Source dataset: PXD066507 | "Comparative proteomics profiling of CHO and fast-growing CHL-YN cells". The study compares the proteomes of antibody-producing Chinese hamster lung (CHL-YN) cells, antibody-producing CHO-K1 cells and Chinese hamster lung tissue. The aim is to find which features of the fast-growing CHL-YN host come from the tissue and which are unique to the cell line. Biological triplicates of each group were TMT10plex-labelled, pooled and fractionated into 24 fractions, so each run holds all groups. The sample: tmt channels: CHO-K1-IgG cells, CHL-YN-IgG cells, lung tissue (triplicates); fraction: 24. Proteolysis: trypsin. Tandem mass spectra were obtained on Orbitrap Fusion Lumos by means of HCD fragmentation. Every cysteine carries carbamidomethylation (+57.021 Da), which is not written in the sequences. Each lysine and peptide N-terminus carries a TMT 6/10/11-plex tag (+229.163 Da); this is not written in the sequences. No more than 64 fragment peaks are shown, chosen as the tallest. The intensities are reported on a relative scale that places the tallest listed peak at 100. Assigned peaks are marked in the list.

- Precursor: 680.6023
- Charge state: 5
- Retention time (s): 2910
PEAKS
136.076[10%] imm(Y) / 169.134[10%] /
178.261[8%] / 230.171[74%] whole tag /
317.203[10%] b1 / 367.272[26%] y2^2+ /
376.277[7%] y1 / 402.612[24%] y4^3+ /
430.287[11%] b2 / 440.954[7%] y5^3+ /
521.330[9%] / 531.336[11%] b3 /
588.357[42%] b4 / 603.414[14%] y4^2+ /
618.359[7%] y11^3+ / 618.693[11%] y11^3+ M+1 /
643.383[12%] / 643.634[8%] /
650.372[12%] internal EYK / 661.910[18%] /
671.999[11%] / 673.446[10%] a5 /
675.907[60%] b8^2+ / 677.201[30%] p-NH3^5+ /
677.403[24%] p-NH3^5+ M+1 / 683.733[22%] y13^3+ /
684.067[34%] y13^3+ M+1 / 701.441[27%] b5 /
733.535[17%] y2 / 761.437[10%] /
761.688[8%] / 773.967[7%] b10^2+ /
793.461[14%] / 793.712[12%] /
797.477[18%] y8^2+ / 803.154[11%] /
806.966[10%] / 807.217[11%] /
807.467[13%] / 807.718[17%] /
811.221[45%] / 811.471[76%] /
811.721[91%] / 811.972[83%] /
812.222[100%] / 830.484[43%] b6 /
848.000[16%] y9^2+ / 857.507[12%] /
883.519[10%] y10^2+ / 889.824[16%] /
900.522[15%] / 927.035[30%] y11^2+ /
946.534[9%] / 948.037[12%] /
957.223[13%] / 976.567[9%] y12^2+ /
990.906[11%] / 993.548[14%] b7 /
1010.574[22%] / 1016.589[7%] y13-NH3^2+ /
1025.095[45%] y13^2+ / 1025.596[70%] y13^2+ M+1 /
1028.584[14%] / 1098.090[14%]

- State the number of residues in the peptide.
  The peptide is 21 residues long.

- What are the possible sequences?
  SLTGIEYKPVSATGSEDKDKK (99%)

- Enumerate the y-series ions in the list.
  y1, y2, y4, y5, y8, y9, y10, y11, y12 and y13.